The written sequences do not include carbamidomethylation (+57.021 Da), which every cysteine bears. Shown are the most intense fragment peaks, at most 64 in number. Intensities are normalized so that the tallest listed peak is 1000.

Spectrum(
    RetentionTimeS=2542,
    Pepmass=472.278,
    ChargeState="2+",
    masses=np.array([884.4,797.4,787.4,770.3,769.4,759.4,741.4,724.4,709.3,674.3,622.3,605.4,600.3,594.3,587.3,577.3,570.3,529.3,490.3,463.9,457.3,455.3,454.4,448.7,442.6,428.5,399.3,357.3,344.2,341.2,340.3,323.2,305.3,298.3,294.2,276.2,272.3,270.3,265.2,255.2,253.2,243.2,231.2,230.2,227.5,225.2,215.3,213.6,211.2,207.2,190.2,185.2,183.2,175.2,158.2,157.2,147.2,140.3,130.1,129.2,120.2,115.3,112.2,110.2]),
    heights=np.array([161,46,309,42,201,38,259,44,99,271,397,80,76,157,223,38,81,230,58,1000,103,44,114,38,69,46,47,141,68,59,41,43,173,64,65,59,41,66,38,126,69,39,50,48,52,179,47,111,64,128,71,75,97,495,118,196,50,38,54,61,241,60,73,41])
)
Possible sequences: {"RLSPPAFR": "very strong"}
Modifications: none
Elemental formula: C43H70N14O10
Calculated mass: 942.5399 Da
Explained intensity: 44%
Bond coverage: 6 of 7
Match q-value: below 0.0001
Observed mass: 942.541 Da
Order not shown by the fragments: P5-A6
Fragment annotation: imm F = 120.2 | a1 = 129.2 | y1-H2O = 157.2 | y1 = 175.2 | b2-NH3 = 253.2 | b2 = 270.3 | y5(2+) = 294.2 | b3-NH3 = 340.3 | b3 = 357.3 | y4 = 490.3 | y5-NH3 = 570.3 | y5 = 587.3 | a6 = 594.3 | b6-NH3 = 605.4 | b6 = 622.3 | y6 = 674.3 | a7 = 741.4 | b7 = 769.4 | y7 = 787.4

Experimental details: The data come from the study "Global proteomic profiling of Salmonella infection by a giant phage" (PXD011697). The material is from Salmonella phage SPN3US. Recorded for this sample: material: cells; medium: M9CA medium with glucose. Digest: trypsin. Instrument for these spectra: Orbitrap Fusion Lumos. Fragment tolerance: 0.5 m/z.